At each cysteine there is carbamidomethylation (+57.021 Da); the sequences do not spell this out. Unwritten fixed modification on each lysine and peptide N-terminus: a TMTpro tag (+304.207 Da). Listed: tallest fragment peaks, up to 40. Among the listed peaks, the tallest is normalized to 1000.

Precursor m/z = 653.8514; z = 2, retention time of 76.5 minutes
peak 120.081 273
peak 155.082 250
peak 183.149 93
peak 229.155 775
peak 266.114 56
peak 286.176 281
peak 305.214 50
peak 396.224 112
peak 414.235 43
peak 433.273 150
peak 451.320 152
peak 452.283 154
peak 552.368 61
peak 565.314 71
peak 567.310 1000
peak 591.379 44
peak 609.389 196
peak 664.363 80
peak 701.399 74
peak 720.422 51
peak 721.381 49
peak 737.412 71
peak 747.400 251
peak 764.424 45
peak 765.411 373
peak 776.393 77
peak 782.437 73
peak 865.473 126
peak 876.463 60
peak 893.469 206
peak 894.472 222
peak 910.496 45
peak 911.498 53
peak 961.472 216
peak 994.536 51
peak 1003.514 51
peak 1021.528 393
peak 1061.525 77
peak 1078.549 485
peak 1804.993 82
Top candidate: FDPTQQGPI (prob. 0.99)
Modified residues: only the fixed ones
Formula: C53[13C]7H92N12[15N]2O18
Calculated mass: 1305.6890 Da
Mass error: -0.5 ppm
Bonds covered: 7 of 8
Neutral mass: 1305.688 Da
Residues whose order the peaks leave open: P8-I9
Fragment annotation: 229.155 [y2], 286.176 [y3], 414.235 [y4], 452.283 [b1], 567.310 [b2], 664.363 [b3], 765.411 [b4], 893.469 [b5], 1021.528 [b6], 1078.549 [b7], 396.224 [y4-H2O], 747.400 [b4-H2O], 1003.514 [b6-H2O], 1061.525 [b7-NH3], 737.412 [a4], 865.473 [a5], 155.082 [int. GP], 120.081 [imm(F)], 305.214 [whole tag], 894.472 [b5 iso1]

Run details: The sample comes from Rattus norvegicus. The sample: material: hippocampus; time: young adult (8 weeks old at start); tmt mix: ethanol gavage and water gavage rats; fraction: 22. Enzyme used for proteolysis: trypsin. Mass spectrometer: Q Exactive HF.